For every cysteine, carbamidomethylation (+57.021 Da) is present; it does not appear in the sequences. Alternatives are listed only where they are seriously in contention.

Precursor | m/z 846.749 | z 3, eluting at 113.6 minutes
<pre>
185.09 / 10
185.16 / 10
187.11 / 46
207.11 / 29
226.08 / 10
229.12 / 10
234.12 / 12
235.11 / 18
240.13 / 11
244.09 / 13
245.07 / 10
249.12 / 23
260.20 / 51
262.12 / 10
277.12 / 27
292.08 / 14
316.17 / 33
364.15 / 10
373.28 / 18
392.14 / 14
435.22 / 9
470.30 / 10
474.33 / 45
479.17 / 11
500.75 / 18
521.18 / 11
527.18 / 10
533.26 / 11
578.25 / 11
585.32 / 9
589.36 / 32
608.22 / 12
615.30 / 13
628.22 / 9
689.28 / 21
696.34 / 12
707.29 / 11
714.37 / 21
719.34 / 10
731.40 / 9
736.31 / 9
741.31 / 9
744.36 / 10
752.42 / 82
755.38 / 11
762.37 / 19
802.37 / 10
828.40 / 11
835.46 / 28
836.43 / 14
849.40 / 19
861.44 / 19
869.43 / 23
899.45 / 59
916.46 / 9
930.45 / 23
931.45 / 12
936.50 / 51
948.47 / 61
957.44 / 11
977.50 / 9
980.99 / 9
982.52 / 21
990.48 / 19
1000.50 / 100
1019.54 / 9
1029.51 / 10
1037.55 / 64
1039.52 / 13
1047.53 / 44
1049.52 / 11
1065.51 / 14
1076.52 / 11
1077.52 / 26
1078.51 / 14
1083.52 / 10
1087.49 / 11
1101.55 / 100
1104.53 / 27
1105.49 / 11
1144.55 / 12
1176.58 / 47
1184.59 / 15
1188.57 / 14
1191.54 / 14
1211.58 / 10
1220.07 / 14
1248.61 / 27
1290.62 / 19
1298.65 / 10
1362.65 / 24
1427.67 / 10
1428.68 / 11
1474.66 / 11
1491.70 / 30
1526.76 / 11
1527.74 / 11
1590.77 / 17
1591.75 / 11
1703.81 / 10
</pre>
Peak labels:
260.20  y2
373.28  y3
474.33  y4
589.36  y5
752.42  y6
899.45  y7
1000.50  y8
500.75  y8++
1101.55  y9
1248.61  y10
1362.65  y11
1491.70  y12
1590.77  y13
980.99  y16++
1220.07  y20++
187.11  b2
578.25  b5
707.29  b6
948.47  b8
1047.53  b9
1176.58  b10
1290.62  b11
719.34  b12++
835.46  y7-CH4SO
936.50  y8-CH4SO
1037.55  y9-CH4SO
1474.66  y12-NH3
1526.76  y13-CH4SO
316.17  b3-H2O
689.28  b6-H2O
930.45  b8-H2O
931.45  b8-NH3
1029.51  b9-H2O
1019.54  a9
207.11  int(SF-CO)
226.08  int(EN-H2O)
229.12  int(VE)
234.12  int(NF-CO)
235.11  int(SF)
244.09  int(EN)
245.07  int(ED)
249.12  int(FT)
262.12  int(NF)
277.12  int(FE)
364.15  int(SFE)
392.14  int(FED)
470.30  int(EKLV)
479.17  int(SFED)
521.18  int(FEDE)
527.18  int(TM[Oxidation]YD)
Best match: VSFEDEKLVENFTTM[Oxidation]YDTILK, 99%
Elemental formula: C114H176N24O39S | Calculated monoisotopic mass: 2537.2247 Da | Cleavages seen: 16 of 20 | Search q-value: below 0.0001 | Measured neutral mass: 2537.225 Da

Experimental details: Taxonomy: Bacillus atrophaeus ATCC 9372. Digested with trypsin. Instrument = Q Exactive HF.